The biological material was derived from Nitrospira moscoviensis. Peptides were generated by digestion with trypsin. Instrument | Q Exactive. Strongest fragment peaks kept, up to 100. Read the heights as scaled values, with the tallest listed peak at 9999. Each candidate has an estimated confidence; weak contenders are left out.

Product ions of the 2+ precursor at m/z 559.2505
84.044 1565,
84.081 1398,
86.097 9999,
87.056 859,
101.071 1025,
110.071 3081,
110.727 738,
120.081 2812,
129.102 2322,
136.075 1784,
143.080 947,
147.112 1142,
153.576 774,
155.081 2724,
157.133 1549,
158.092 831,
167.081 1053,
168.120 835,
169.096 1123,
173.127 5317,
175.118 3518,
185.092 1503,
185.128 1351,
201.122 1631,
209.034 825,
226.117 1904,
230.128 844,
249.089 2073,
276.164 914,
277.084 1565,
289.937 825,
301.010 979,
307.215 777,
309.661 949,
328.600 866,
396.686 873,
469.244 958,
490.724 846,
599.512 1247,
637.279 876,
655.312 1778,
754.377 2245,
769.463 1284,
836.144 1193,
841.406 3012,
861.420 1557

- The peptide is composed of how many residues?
  9 amino acid residues.

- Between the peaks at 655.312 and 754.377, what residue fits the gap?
  Gap: 99.065 | Match: valine (V) | Residue mass: 99.068

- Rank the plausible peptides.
  1. M[Oxidation]ESVGEFFR (99%)

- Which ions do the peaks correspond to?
  175.118: y1; 469.244: y3; 655.312: y5; 754.377: y6; 841.406: y7; 277.084: b2; 158.092: y1-NH3; 249.089: a2; 84.044: Imm-E-H2O; 120.081: Imm-F

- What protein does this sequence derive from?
  Cytoskeleton protein RodZ-like C-terminal domain-containing protein (NITMOv2_3687, A0A0K2GGV8), residues 1 to 9.